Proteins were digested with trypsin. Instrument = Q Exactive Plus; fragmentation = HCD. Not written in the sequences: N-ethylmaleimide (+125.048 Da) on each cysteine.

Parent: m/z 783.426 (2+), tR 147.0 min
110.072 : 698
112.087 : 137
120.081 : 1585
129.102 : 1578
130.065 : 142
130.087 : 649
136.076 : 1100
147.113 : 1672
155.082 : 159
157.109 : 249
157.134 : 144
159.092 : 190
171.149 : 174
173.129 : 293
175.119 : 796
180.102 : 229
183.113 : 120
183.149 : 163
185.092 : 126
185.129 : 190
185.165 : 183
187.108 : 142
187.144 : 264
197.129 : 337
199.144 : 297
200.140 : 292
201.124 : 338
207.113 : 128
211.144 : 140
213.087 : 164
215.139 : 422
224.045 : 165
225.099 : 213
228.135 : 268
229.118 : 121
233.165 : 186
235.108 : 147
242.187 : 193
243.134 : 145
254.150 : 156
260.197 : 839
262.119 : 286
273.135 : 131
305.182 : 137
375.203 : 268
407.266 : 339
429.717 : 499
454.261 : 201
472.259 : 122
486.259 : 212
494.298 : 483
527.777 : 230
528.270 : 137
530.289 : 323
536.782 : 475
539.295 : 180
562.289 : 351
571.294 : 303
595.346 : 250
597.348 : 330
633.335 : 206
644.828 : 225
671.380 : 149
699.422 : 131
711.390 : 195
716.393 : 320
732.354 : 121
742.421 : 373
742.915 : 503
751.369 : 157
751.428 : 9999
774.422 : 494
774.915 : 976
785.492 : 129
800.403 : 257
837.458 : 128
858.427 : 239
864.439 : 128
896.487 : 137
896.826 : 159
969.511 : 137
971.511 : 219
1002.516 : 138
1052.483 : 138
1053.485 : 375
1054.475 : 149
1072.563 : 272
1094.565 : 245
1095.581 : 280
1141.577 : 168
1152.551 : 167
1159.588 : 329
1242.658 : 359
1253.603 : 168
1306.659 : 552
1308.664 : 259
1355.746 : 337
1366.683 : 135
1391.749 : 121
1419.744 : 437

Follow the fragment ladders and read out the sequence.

The precursor ion (m/z 783.426, charge 2+) has a neutral mass of 1564.837 Da.

y ladder, read from the C-terminal end, beginning with water plus a proton (19.018):
y1 147.113: +128.095 = K
y2 260.197: +113.084 = L/I
y3 407.266: +147.069 = F
y4 494.298: +87.032 = S
y5 595.346: +101.048 = T
y(n) 969.511: +374.165 = a gap that this step does not resolve
The whole peptide (MH+) lies 596.33 above the last y ion, matching a gap that this step does not resolve

The b ladder begins at 1.007 (a proton) and is read from the N-terminus:
b(n) 597.348: +596.341 = a gap that this step does not resolve
b(n) 711.390: +114.042 = N
b(n) 858.427: +147.037 = M(+15.99)
b(n) 971.511: +113.084 = L/I
b(n) 1072.563: +101.052 = T
b(n) 1159.588: +87.025 = S
b(n) 1306.659: +147.071 = F
b(n) 1419.744: +113.085 = L/I
Subtracting water and the last b ion from MH+: 128.09 = K

So far the sequence reads [596.341 Da]NM(+15.99)LTSFLK, with masses in place of the unread parts. Each L may be isoleucine.

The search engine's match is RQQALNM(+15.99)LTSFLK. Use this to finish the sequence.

RQQAL accounts for the 596.341 gap (calc. 596.339).
The peptide's calculated mass is 1564.840 Da.

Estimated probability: 99%
Fragment assignments: 112.087 [imm. R-NH3] | 120.081 [imm. F] | 129.102 [y1-H2O] | 130.087 [y1-NH3] | 147.113 [y1] | 242.187 [y2-H2O] | 260.197 [y2] | 407.266 [y3] | 429.717 [b7++] | 486.259 [b8++] | 494.298 [y4] | 527.777 [b9-H2O++] | 528.270 [b9-NH3++] | 536.782 [b9++] | 571.294 [b10-H2O++] | 595.346 [y5] | 597.348 [b5] | 644.828 [b11-H2O++] | 711.390 [b6] | 751.428 [precursor-CH4SO++] | 774.422 [precursor-H2O++] | 774.915 [precursor-NH3++] | 837.458 [y7-H2O] | 858.427 [b7] | 969.511 [y8] | 971.511 [b8] | 1072.563 [b9] | 1141.577 [b10-H2O] | 1159.588 [b10] | 1242.658 [b11-CH4SO] | 1306.659 [b11] | 1355.746 [b12-CH4SO] | 1391.749 [y12-H2O] | 1419.744 [b12]